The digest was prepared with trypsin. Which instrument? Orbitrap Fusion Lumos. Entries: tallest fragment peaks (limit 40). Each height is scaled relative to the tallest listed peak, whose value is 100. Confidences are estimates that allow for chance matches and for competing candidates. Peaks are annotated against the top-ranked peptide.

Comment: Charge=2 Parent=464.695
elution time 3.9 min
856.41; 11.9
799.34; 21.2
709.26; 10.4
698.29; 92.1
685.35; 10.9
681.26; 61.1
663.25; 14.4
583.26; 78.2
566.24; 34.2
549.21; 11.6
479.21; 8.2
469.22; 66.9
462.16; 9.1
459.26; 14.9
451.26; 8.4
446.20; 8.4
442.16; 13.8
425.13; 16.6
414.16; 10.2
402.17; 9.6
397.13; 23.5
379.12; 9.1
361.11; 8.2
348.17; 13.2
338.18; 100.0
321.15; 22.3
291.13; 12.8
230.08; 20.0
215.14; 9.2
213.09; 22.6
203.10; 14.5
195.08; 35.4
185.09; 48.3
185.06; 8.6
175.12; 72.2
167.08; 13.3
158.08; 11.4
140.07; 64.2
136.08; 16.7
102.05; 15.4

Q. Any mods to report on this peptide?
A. Negative.

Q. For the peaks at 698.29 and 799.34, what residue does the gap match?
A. Observed 101.05, residue mass 101.05, matched to threonine (T).

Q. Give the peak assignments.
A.
102.05  a1
136.08  Imm-Y
175.12  y1
203.10  a2
213.09  b2-18
230.08  DN internal
321.15  y2-17
338.18  y2
361.11  DNM internal
442.16  b4-18
462.16  TDNM internal
469.22  y3
566.24  y4-17
583.26  y4
681.26  y5-17
698.29  y5
799.34  y6

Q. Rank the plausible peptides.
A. {"ETDNMYR": "high, 99%"}

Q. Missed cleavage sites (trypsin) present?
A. Zero missed sites.

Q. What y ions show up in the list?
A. y1, y2, y3, y4, y5 and y6.